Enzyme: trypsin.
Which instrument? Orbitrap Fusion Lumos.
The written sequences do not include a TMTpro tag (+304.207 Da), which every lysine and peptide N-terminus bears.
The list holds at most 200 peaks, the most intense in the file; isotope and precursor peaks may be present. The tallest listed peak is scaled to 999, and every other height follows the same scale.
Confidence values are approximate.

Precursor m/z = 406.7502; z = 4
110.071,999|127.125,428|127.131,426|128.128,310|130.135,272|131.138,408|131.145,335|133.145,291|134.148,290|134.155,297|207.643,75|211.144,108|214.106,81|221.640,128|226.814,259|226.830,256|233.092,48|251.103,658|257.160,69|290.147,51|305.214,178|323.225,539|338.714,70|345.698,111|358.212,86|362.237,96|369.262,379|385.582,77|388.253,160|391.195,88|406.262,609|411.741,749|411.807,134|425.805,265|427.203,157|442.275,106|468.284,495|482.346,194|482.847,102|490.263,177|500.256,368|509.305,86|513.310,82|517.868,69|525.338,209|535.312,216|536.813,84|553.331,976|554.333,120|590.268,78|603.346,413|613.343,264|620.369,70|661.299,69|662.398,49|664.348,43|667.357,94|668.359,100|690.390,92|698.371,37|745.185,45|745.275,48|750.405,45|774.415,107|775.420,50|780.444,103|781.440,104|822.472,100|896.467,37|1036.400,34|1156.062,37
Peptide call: KLLAYHDR [0.99]
Monoisotopic mass: 1622.9754 Da; Precursor error: -2.3 ppm; Share of listed intensity explained: 38%; Bond coverage: 6 of 7
Identified fragments:
- H immonium, 110.071
- reporter, 127.125
- reporter, 127.131
- reporter, 128.128
- reporter, 130.135
- reporter, 131.138
- reporter, 131.145
- reporter, 133.145
- reporter, 134.148
- reporter, 134.155
- y3²⁺, 214.106
- y2, 290.147
- cleaved tag, 305.214
- b1²⁺, 369.262
- b2²⁺, 425.805
- y3, 427.203
- b3²⁺, 482.346
- b3²⁺ 13C, 482.847
- b4²⁺, 517.868
- y4, 590.268